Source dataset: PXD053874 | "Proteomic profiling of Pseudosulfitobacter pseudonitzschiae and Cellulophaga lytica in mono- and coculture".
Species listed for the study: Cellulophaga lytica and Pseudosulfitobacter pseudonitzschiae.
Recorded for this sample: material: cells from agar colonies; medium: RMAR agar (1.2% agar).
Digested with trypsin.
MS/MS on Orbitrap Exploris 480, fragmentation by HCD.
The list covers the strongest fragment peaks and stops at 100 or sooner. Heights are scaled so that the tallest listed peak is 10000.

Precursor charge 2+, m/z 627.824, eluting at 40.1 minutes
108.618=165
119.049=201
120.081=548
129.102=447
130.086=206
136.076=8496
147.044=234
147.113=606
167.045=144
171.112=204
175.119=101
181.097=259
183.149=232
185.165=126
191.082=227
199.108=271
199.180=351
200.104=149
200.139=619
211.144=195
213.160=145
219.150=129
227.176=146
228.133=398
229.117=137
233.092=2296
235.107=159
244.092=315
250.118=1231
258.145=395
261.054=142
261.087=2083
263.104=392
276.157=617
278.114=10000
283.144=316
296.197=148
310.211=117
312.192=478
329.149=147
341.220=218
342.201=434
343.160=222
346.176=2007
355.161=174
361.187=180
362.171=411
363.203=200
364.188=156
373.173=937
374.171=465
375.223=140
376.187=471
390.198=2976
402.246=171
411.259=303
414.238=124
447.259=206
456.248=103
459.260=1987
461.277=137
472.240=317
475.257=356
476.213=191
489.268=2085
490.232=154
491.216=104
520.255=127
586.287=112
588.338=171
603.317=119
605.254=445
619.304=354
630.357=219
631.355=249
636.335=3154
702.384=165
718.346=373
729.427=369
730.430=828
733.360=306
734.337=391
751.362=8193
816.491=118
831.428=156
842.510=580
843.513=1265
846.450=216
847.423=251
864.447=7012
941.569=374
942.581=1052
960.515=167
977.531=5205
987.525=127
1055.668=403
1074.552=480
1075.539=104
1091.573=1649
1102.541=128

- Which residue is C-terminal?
  The residue is lysine (K).

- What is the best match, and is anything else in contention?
  YNLLDFVNEK
ID confidence: confident
Alternatives: none

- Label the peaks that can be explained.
  120.081: imm F
129.102: y1-18
130.086: y1-17
136.076: imm Y
147.113: y1
199.180: int(LL-28)
200.139: int(NL-28)
227.176: int(LL)
228.133: int(NL)
229.117: int(LD)
235.107: int(DF-28)
244.092: int(NE)
250.118: a2
258.145: y2-18
261.087: b2-17
263.104: int(DF)
276.157: y2
278.114: b2
341.220: int(NLL)
342.201: int(LLD)
343.160: int(VNE)
361.187: int(FVN)
362.171: int(DFV)
363.203: a3
373.173: y3-17
374.171: b3-17
376.187: y6(2+)
390.198: y3
456.248: int(NLLD)
472.240: y4-17
475.257: int(LDFV)
476.213: int(DFVN)
489.268: y4
490.232: int(FVNE)
619.304: b5
636.335: y5
734.337: y6-17
751.362: y6
864.447: y7
977.531: y8
1074.552: y9-17
1091.573: y9
Probable second peptide in the scan: TPIVIVLDNIR/2 at m/z 626.89, with y1 175.119, b2 199.108, b3 312.192, y3 402.246, b4 411.259, y5 630.357, y6 729.427, y7 842.510